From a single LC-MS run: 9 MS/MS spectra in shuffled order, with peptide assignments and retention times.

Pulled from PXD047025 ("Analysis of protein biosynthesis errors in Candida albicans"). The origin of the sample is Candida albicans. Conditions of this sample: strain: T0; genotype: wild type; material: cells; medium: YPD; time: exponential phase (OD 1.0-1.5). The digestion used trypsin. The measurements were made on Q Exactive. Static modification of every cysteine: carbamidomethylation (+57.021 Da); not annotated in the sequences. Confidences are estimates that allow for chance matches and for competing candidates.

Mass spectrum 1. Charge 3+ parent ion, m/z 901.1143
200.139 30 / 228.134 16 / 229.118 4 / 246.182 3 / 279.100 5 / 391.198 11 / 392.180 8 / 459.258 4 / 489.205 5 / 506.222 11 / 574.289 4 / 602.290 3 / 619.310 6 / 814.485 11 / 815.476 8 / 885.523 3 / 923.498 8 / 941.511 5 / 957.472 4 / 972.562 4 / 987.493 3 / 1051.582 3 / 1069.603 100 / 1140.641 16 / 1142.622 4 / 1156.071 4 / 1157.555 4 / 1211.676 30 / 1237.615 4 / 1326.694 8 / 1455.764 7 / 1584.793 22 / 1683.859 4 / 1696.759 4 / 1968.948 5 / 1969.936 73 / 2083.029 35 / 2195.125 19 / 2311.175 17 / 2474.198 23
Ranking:
1. NLYDLLGNDVEEDAAPSAPSREVVK, 0.99
Peak annotations: 200.139 a2 | 228.134 b2 | 229.118 int(DL) | 246.182 y2 | 279.100 int(YD) | 391.198 b3 | 392.180 int(LYD) | 489.205 b4-NH3 | 506.222 b4 | 602.290 b5-NH3 | 619.310 b5 | 814.485 y7 | 885.523 y8 | 972.562 y9 | 1051.582 y10-H2O | 1069.603 y10 | 1140.641 y11 | 1156.071 y22 2+ | 1211.676 y12 | 1237.615 y23 2+ | 1326.694 y13 | 1455.764 y14 | 1584.793 y15 | 1683.859 y16 | 1969.936 y19 | 2083.029 y20 | 2311.175 y22 | 2474.198 y23
Elution time: 65.0 minutes

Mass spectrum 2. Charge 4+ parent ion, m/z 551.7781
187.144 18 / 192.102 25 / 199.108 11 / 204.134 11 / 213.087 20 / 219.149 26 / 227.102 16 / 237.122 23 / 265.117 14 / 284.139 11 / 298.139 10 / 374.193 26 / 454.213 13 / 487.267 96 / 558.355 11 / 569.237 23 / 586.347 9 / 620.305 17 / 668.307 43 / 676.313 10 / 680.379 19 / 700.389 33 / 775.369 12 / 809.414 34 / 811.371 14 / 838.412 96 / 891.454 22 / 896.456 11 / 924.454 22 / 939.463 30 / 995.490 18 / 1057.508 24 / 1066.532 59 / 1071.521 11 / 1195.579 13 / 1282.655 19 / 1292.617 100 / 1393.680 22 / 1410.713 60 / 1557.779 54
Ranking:
1. VHHLVNPDPEAWEEFKTR, 0.99
Peak annotations: 298.139 int(PEA) | 374.193 b3 | 558.355 a5 | 586.347 b5 | 680.379 y5 | 700.389 b6 | 809.414 y6 | 995.490 y7 | 1066.532 y8 | 1195.579 y9 | 1292.617 y10
Probably mixed in: YTGIVDCFK [z=2] - 265.117 b2 | 454.213 y3 | 569.237 y4 | 668.307 y5 | 838.412 y7 | 939.463 y8
Elution time: 43.6 minutes

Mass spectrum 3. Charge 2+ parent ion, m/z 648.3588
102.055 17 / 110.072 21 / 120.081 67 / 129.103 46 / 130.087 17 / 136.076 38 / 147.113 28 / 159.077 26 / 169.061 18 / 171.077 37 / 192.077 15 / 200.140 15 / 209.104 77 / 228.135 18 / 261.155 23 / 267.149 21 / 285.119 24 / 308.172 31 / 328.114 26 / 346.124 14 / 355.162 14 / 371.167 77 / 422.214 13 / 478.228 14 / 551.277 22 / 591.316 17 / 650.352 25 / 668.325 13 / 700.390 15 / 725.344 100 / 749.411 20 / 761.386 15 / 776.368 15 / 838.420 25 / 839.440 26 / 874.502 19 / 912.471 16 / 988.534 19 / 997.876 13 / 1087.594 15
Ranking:
1. AHVNPEQFLLK, 0.99
Peak annotations: 102.055 E immonium | 110.072 H immonium | 120.081 F immonium | 129.103 y1-H2O | 130.087 y1-NH3 | 147.113 y1 | 209.104 b2 | 308.172 b3 | 355.162 int(PEQ) | 422.214 b4 | 776.368 b7 | 874.502 y7 | 988.534 y8
Elution time: 43.2 minutes

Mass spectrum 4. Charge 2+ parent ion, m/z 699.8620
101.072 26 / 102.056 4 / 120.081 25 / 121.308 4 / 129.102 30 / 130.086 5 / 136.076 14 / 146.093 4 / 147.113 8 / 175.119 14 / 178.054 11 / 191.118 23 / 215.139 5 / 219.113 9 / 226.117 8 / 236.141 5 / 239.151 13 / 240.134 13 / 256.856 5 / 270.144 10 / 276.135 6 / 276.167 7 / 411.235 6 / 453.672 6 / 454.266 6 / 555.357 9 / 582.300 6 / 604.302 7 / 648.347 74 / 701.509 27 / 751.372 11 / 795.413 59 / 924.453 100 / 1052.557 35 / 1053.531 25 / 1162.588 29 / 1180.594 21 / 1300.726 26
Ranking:
1. AFQKEFPQFTR, 0.99
Peak annotations: 101.072 Q immonium | 102.056 E immonium | 120.081 F immonium | 175.119 y1 | 191.118 a2 | 219.113 b2 | 226.117 int(PQ) | 276.135 int(FQ) | 276.167 y2 | 582.300 y9-NH3 2+ | 604.302 b5 | 648.347 y5 | 751.372 b6 | 795.413 y6 | 924.453 y7 | 1052.557 y8 | 1162.588 y9-H2O | 1180.594 y9
Elution time: 39.3 minutes

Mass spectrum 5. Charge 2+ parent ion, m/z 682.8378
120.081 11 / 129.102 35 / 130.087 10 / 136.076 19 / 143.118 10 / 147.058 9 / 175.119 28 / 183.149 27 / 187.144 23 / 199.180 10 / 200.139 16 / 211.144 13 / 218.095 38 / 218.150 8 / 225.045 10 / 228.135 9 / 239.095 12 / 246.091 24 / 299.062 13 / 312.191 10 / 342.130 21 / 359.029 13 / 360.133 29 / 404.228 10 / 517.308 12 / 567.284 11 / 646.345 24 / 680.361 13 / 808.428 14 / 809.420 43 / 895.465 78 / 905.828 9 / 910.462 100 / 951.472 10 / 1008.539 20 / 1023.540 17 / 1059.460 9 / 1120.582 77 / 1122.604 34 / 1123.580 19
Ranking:
1. [+42.0106]-SDPITYEVKDR, 0.99
Peak annotations: 136.076 Y immonium | 175.119 y1 | 312.191 int(PIT) | 342.130 b3 | 517.308 y4 | 646.345 y5 | 809.420 y6 | 910.462 y7 | 1023.540 y8 | 1120.582 y9
Elution time: 39.0 minutes

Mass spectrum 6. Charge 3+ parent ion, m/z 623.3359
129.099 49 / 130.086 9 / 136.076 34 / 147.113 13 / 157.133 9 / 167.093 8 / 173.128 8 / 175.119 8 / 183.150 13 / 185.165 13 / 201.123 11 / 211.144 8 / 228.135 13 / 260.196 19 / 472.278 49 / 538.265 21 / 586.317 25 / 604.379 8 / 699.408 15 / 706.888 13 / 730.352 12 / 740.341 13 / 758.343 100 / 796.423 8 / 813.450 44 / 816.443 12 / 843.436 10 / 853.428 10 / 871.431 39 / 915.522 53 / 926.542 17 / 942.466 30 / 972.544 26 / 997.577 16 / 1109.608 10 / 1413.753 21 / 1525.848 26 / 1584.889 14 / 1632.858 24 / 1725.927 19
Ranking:
1. HGITEYGIALNINPDLK, 0.99
Peak annotations: 130.086 y1-NH3 | 136.076 Y immonium | 147.113 y1 | 167.093 a2 | 228.135 int(LN) | 260.196 y2 | 472.278 y4 | 538.265 b5 | 586.317 y5 | 699.408 y6 | 730.352 a7 | 740.341 b7-H2O | 758.343 b7 | 796.423 y7-NH3 | 813.450 y7 | 843.436 a8 | 853.428 b8-H2O | 871.431 b8 | 926.542 y8 | 942.466 b9 | 997.577 y9
Elution time: 60.0 minutes

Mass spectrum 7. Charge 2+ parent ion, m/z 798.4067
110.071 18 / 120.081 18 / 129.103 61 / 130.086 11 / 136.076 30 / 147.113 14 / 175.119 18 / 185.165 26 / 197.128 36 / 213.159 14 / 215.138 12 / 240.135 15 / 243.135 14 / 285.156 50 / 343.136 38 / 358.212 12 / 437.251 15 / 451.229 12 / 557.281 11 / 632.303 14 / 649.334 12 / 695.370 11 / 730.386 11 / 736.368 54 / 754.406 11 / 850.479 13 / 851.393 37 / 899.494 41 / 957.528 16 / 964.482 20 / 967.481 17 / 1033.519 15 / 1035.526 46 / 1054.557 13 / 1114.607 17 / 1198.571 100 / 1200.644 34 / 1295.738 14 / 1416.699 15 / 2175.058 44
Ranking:
1. GNLIYAIDSPDVYR, 0.99
Peak annotations: 136.076 Y immonium | 175.119 y1 | 285.156 b3 | 437.251 y3 | 632.303 y5-NH3 | 649.334 y5 | 736.368 y6 | 851.393 y7 | 964.482 y8 | 1035.526 y9 | 1198.571 y10
Elution time: 62.4 minutes

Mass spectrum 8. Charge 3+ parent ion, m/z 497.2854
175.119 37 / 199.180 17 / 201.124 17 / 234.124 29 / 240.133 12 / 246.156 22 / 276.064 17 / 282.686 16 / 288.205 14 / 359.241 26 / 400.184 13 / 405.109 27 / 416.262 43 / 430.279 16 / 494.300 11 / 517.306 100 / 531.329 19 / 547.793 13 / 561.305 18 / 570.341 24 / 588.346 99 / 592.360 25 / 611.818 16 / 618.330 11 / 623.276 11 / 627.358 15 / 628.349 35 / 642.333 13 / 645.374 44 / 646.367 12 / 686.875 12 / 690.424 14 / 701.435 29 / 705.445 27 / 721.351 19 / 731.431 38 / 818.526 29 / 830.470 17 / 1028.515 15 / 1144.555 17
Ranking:
1. VEKFGVELGTALAR, 0.99
Peak annotations: 175.119 y1 | 201.124 a2 | 246.156 y2 | 359.241 y3 | 430.279 y4 | 531.329 y5 | 561.305 b5 | 570.341 y6-H2O | 588.346 y6 | 686.875 y13-H2O 2+ | 701.435 y7 | 830.470 y8
Probably mixed in: KHNVLLICDEIQTGIAR [z=4] - 416.262 y4 | 592.360 b5 | 645.374 y6 | 705.445 b6 | 818.526 b7
Elution time: 48.4 minutes

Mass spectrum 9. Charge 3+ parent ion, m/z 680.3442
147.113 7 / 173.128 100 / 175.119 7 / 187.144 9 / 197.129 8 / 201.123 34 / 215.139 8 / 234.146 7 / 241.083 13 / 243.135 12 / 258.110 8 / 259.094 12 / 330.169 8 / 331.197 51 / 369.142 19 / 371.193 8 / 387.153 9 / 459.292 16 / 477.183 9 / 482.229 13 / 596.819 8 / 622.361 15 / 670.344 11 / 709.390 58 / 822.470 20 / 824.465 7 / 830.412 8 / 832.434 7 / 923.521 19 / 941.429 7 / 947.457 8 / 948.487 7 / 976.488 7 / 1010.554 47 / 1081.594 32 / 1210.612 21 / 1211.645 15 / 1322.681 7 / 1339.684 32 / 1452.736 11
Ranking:
1. SLEEQLEEASTISYKPSK, 0.99
Peak annotations: 147.113 y1 | 173.128 a2 | 187.144 int(TI-CO) | 197.129 int(TI-H2O) | 201.123 b2 | 215.139 int(TI) | 234.146 y2 | 241.083 int(EE-H2O) | 243.135 int(LE) | 258.110 int(EQ) | 259.094 int(EE) | 330.169 b3 | 331.197 y3 | 369.142 int(EEQ-H2O) | 371.193 int(EQL) | 387.153 int(EEQ) | 459.292 y4 | 596.819 y11-H2O 2+ | 622.361 y5 | 670.344 y12 2+ | 709.390 y6 | 822.470 y7 | 923.521 y8 | 941.429 b8-NH3 | 976.488 y17 2+ | 1010.554 y9 | 1081.594 y10 | 1210.612 y11 | 1339.684 y12 | 1452.736 y13
Elution time: 55.6 minutes